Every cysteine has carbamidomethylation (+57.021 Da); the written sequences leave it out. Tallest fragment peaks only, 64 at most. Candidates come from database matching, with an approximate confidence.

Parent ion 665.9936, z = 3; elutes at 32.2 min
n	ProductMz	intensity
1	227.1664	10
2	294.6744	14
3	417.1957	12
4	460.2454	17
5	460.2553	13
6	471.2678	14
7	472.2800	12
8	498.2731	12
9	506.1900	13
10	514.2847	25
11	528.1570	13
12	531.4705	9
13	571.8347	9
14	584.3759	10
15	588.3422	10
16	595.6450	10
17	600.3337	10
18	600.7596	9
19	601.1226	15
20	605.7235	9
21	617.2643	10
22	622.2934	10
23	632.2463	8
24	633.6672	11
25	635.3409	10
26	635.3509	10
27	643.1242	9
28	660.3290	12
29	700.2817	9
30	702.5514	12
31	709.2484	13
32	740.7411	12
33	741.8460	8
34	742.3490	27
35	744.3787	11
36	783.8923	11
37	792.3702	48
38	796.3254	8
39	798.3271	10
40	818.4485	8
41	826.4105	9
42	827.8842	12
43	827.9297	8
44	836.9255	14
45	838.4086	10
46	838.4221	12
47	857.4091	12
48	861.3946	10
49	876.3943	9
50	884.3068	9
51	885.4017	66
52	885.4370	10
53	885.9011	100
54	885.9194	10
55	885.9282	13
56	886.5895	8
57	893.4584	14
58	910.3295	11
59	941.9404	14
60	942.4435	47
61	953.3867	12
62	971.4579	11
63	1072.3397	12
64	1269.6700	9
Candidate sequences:
#1 ILDATDQES(+79.97)LELKPTSR | firm
Formula: C81H139N22O34P | Theoretical neutral mass: 1994.9562 Da | Cleavages seen: 8 of 16 | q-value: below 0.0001 | Protein: Dyslexia-associated protein KIAA0319-like protein (KIAA0319L, Q8IZA0) | Protein positions: 970-986 | Neutral mass: 1994.959 Da
Annotated peaks: 460.2553 is y4 | 588.3422 is y5 | 294.6744 is y5++ | 472.2800 is y8++ | 741.8460 is y12++ | 792.3702 is y13++ | 827.8842 is y14++ | 885.4017 is y15++ | 941.9404 is y16++ | 514.2847 is b5 | 1269.6700 is y11-H3PO4 | 635.3409 is y11-H3PO4++ | 876.3943 is y15-H2O++ | 660.3290 is parent-NH3+++ | 885.9011 is y15++ 13C

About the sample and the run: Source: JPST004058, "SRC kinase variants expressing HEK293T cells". Species: Homo sapiens. Conditions of this sample: strain: HEK293T; material: cell lysate; extract: TiO2 phosphopeptide enrichment. The digest was prepared with trypsin.